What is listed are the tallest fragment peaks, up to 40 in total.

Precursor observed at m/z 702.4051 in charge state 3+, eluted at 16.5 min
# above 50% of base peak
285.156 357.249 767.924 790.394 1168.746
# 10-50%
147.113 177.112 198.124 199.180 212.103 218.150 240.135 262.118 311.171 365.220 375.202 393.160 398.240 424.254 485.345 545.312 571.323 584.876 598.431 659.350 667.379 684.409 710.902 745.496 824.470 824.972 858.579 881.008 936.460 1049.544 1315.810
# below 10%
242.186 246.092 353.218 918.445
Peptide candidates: {"(+57.02)-INLFNMFPNVIFLKPLK": 0.60, "(+57.02)-INLFNMFPNVIFIKPLK": 0.10}
These differ only by I and L, which have the same mass.
Precursor neutral mass: 2104.193 Da
Explained peaks for the first candidate:
147.11: y1
212.10: internal PN
242.19: y2-H2O
246.09: internal NM
262.12: internal FN
285.16: b2
311.17: internal PNV
357.25: y3
375.20: internal NLF
393.16: internal FNM
398.24: b3
424.25: internal PNVI
485.35: y4
545.31: b4
571.32: internal PNVIF
584.88: y10++
598.43: y5
659.35: b5
684.41: internal PNVIFL
745.50: y6
790.39: b6
858.58: y7
1168.75: y10
1315.81: y11

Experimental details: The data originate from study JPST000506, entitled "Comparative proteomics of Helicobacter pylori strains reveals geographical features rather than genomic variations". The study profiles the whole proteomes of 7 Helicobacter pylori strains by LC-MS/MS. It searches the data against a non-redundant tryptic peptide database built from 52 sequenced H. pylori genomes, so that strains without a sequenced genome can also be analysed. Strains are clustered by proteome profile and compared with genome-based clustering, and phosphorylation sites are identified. Sample conditions: organism: Helicobacter pylori. The protease here was trypsin.